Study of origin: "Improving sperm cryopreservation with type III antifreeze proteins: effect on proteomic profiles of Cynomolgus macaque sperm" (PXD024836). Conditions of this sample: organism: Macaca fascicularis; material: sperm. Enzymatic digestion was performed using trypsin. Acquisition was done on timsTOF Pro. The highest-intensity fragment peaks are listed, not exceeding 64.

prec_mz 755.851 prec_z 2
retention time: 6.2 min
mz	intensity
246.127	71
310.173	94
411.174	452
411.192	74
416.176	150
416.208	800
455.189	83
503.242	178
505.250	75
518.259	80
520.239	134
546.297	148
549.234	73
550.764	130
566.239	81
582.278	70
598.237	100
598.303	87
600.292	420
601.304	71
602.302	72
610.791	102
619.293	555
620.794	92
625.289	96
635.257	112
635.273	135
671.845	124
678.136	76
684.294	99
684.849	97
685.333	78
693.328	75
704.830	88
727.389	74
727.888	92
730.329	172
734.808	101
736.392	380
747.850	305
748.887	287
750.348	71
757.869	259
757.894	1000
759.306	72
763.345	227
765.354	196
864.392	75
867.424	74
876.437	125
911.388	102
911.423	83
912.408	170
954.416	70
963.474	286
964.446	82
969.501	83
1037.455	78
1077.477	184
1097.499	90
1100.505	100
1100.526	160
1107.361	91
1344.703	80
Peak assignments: a2+ = 246.13, b3+ = 411.17, y5+ = 503.24, y10++ = 550.76, y6-H2O+ = 582.28, y6+ = 600.29, y11-NH3++ = 610.79, y11++ = 619.29, b11++ = 625.29, b5+ = 635.27, b6-H2O+ = 730.33, y7+ = 763.35, y8+ = 876.44, b7+ = 911.42, y9+ = 963.47, y10+ = 1100.53
Candidates:
- C[Carbamidomethyl]LHHSIYPPSGDK (98%)
Mods: carbamidomethylation on C1; Molecular formula: C66H99N19O20S; Share of listed intensity explained: 32%; Bonds covered: 8 of 12; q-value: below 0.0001; Residues the ladder does not order: C1-L2, P9-G11, D12-K13